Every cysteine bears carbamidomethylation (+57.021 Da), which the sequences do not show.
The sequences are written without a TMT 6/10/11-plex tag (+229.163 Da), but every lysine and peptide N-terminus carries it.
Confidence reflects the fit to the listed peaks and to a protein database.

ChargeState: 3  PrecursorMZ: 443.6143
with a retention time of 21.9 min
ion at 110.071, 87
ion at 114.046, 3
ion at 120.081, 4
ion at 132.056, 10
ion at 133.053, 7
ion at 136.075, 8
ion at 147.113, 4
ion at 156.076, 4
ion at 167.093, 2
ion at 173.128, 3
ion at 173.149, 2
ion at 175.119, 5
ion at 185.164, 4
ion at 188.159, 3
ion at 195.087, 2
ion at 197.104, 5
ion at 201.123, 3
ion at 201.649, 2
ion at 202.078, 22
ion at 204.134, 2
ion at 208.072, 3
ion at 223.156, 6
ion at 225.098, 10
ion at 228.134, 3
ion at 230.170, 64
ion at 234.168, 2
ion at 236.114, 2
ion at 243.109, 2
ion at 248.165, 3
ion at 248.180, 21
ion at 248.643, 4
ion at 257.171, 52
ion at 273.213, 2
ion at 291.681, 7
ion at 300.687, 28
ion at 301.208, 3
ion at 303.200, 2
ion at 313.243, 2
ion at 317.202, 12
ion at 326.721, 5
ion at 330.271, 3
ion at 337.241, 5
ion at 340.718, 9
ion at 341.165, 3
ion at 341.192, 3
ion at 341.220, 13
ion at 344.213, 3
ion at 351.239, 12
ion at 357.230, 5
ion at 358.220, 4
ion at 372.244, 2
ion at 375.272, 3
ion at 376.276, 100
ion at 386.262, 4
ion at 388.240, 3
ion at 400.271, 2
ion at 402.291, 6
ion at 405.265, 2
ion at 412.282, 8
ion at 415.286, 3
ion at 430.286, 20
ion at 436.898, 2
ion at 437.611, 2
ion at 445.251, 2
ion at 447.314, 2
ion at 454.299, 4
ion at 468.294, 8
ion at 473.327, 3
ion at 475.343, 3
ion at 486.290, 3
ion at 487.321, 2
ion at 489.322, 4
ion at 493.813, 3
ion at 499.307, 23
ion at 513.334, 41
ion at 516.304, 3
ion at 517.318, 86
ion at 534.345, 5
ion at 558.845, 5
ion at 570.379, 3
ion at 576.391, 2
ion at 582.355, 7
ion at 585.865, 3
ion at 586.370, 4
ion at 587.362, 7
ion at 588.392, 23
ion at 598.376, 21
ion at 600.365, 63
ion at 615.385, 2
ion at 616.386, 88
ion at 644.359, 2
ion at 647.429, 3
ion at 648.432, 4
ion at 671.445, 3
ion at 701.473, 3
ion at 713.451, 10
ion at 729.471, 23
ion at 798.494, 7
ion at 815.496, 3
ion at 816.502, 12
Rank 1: SISVISHK
Posterior probability: 99%
Not ruled out: nothing close
Modifications: only the fixed ones
Molecular formula: C54[13C]8H107N13[15N]2O16
Backbone bonds with an ion: 7 of 7
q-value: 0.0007
Measured neutral mass: 1327.821 Da
Ion assignments:
| m/z | ion |
|---|---|
| 110.07 | H immonium |
| 173.13 | int. IS-CO |
| 197.10 | int. SH-CO |
| 201.12 | int. IS |
| 225.10 | int. SH |
| 230.17 | tag ion |
| 257.17 | y2 2+ |
| 291.68 | y3-H2O 2+ |
| 300.69 | y3 2+ |
| 317.20 | b1 |
| 357.23 | y4 2+ |
| 376.28 | y1 |
| 402.29 | a2 |
| 430.29 | b2 |
| 437.61 | prec-H2O 3+ |
| 489.32 | a3 |
| 499.31 | b3-H2O |
| 513.33 | y2 |
| 517.32 | b3 |
| 582.36 | y3-H2O |
| 588.39 | a4 |
| 598.38 | b4-H2O |
| 600.37 | y3 |
| 616.39 | b4 |
| 701.47 | a5 |
| 713.45 | y4 |
| 729.47 | b5 |
| 798.49 | b6-H2O |
| 816.50 | b6 |

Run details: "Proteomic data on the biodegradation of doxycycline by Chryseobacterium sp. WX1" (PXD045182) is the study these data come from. organism=Chryseobacterium sp. P567. Sample conditions: strain: WX1; material: cells; time: 24 h; medium: doxycycline degradation medium. Protease for the digest: trypsin. Measured on Orbitrap Exploris 480 (HCD).